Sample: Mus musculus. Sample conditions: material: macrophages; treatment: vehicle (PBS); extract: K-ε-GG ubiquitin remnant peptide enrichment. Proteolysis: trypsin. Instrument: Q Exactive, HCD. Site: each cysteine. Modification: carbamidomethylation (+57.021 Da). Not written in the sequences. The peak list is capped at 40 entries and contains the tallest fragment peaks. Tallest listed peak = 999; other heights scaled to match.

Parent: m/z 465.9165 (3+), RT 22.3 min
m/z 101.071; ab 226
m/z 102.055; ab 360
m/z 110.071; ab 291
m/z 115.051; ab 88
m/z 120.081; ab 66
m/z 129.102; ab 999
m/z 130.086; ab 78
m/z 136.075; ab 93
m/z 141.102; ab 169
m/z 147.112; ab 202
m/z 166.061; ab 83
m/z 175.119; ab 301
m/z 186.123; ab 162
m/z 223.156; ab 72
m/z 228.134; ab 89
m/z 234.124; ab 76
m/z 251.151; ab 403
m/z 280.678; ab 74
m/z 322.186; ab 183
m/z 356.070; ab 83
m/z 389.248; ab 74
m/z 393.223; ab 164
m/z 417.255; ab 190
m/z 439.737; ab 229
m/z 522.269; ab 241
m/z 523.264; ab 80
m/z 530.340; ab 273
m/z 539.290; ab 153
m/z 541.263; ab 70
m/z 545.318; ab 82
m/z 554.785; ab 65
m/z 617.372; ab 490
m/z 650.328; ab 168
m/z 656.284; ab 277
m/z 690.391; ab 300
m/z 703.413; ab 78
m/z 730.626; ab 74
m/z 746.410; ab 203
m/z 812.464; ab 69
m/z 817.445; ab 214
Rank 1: LHAAEQESLK[GG]R
Probability: 0.99
PTMs: a diglycine remnant of ubiquitin on K10
Formula: C58H98N20O20
Monoisotopic mass: 1394.7266 Da
Intensity explained: 47%
Protein: Alpha-1,3-mannosyl-glycoprotein 4-beta-N-acetylglucosaminyltransferase B (Mgat4b, Q812F8)
Measured neutral mass: 1394.728 Da
Order taken from the database: L1-H2
Fragment matches: 101.071 (Imm-Q), 102.055 (Imm-E), 110.071 (Imm-H), 175.119 (y1), 223.156 (a2), 251.151 (b2), 322.186 (b3), 393.223 (b4), 417.255 (y2), 522.269 (b5), 530.340 (y3), 617.372 (y4), 650.328 (b6), 746.410 (y5)